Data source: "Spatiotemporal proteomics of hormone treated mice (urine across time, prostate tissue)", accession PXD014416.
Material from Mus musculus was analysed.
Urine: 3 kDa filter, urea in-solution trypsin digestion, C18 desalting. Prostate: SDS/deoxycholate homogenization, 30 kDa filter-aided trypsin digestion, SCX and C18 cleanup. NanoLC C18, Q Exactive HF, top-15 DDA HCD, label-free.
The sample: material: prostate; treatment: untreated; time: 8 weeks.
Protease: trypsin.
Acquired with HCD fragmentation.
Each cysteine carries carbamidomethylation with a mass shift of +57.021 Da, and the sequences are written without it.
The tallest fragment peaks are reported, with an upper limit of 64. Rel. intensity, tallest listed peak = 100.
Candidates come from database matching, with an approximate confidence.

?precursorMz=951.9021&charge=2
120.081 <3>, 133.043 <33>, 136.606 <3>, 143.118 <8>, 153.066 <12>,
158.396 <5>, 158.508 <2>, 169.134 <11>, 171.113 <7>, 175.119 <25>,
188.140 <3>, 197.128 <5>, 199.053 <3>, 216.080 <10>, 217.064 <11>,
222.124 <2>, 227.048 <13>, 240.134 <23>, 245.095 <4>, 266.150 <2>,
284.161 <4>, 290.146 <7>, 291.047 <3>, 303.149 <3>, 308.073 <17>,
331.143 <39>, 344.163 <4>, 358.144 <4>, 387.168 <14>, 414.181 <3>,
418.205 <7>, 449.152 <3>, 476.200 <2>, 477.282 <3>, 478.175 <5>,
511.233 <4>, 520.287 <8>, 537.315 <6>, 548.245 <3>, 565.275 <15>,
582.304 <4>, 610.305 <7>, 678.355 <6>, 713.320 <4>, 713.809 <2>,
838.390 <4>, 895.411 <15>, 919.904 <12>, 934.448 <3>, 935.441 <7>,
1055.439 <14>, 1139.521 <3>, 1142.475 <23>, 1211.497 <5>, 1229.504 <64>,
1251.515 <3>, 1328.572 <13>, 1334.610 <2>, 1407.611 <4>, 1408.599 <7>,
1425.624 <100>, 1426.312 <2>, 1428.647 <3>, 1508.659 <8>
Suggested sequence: GLCM[+15.9949]PVSSCGCIFQDR
Posterior probability: 0.99
Runners-up: nothing close
Error: +0.2 ppm; Bonds covered: 14 of 15; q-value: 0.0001; Precursor neutral mass: 1901.790 Da; Order not shown by the fragments: G1-L2
Annotation: 1425.62 (y12), 1229.50 (y10), 331.14 (b3), 133.04 (imm. C(cam)), 175.12 (y1), 1142.48 (y9), 308.07 (CM[+15.9949] internal), 565.28 (y4), 895.41 (y7), 1055.44 (y8), 1328.57 (y11), 919.90 (prec-CH4SO++), 169.13 (PV-CO internal), 1508.66 (y13-CH4SO), 143.12 (a2), 171.11 (b2), 418.21 (y3), 1408.60 (y12-NH3), 290.15 (y2), 610.31 (b6-CH4SO), 678.36 (y5), 478.18 (b4), 197.13 (PV internal), 1211.50 (y10-H2O), 838.39 (y6), 344.16 (M[+15.9949]PV internal), 511.23 (b5-CH4SO), 245.10 (M[+15.9949]P internal), 1407.61 (y12-H2O), 713.32 (y12++), 284.16 (PVS internal), 303.15 (a3), 548.25 (y4-NH3), 120.08 (imm. F), 414.18 (b4-CH4SO), 266.15 (PVS-H2O internal)